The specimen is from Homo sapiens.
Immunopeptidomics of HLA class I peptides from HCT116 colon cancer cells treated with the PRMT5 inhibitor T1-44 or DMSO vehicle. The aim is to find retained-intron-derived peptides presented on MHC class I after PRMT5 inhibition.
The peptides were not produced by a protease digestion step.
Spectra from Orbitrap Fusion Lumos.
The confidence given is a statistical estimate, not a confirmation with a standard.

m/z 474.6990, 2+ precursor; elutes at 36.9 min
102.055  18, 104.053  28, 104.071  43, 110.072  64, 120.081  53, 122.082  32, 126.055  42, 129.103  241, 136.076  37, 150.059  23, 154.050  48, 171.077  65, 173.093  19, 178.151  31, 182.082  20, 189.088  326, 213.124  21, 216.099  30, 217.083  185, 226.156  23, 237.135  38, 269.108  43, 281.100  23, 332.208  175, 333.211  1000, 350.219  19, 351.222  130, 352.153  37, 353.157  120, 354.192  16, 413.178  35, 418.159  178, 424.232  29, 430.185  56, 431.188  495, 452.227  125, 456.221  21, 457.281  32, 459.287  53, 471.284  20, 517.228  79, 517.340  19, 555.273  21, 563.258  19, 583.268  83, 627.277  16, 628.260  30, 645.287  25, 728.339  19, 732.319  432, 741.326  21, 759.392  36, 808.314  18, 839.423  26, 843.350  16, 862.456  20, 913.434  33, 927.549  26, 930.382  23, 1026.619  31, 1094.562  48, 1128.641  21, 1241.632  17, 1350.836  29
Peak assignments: 150.059 is y1 +M; 281.100 is y2 +M; 418.159 is y3 +H; 517.228 is y4 +V; 645.287 is y5 +Q; 732.319 is y6 +S; 431.188 is y7^2 +E; 217.083 is b2 +SE; 628.260 is y5-17; 843.350 is y7-18; 189.088 is a2; 452.227 is internal SQVH; 102.055 is imm. E; 104.053 is imm. M; 110.072 is imm. H
Sequence: SESQVHMM
Estimated confidence: confident, 99%
Intensity explained: 40%
Bond coverage: 7 of 7
From protein: A-kinase anchor protein 12 (AKAP12, Q02952)
Protein's organism: Homo sapiens
Observed mass: 947.383 Da
Order not shown by the fragments: none